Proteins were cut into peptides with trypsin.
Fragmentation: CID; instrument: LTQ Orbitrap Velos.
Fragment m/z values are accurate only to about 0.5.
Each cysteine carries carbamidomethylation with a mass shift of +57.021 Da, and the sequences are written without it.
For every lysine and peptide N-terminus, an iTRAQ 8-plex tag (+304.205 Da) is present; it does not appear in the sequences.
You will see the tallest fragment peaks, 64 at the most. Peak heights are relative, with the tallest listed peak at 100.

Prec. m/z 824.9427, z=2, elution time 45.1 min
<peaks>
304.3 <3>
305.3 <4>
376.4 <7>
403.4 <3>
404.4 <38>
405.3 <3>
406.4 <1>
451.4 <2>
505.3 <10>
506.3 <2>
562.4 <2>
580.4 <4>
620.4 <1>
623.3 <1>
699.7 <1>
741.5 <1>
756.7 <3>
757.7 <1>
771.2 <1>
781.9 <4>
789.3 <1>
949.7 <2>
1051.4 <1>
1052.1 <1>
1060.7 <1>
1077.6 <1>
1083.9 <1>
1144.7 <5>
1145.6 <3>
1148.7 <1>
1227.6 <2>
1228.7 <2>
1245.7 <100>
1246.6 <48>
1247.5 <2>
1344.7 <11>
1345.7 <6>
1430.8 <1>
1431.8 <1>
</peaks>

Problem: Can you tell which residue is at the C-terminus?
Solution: Arginine (R).

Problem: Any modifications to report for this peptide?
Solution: No, there is none to report.

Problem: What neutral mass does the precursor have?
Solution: Computed: 1647.871 Da. Method: (m/z − 1.00728) × 2.

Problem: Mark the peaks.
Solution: 376.4: a1, 404.4: b1, 405.3: b1 isotope, 505.3: y5, 506.3: y5 isotope, 1144.7: b8, 1145.6: b8 isotope, 1227.6: y12-H2O, 1228.7: y12-NH3, 1245.7: y12, 1246.6: y12 isotope

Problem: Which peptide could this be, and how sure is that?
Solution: VPAQESLDVSGSR 99%

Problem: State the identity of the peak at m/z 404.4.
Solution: Peak at m/z 404.4, assigned b1: the first residue (V), charge 1+.

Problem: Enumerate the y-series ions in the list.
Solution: y5 and y12.